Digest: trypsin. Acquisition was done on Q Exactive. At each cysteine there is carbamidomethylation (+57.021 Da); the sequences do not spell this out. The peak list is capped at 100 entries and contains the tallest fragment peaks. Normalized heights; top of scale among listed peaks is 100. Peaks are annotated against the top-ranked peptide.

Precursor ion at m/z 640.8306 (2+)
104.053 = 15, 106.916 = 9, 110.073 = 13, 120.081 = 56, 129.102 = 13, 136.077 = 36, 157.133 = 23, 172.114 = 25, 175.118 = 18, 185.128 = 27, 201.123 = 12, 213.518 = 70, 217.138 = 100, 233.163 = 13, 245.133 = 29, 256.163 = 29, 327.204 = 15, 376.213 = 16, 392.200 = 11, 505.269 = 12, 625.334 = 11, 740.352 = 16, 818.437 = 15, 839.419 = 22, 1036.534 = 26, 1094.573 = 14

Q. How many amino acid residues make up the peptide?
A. It contains 11 residues.

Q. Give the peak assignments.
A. y3 at 376.213, y4 at 505.269, y7 at 818.437, y9 at 1036.534, b2 at 245.133, b3 at 392.200, y1-18 at 129.102, a2 at 217.138, internal-AL-28 at 157.133, internal-AL at 185.128, imm. M at 104.053, imm. F at 120.081

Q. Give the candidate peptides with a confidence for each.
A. MLFAEALETQK
Conf.: 99%

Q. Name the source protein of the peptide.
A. Fatty acid oxidation complex subunit alpha (fadJ, A0A045IX35), residues 639 to 649.

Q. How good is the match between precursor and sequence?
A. Compared with the calculated m/z (640.8314), the error amounts to -1.2 ppm.

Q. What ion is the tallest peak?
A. The peak at m/z 217.138 is assigned to a2, which represents the first 2 residues (ML), charge 1+, minus CO.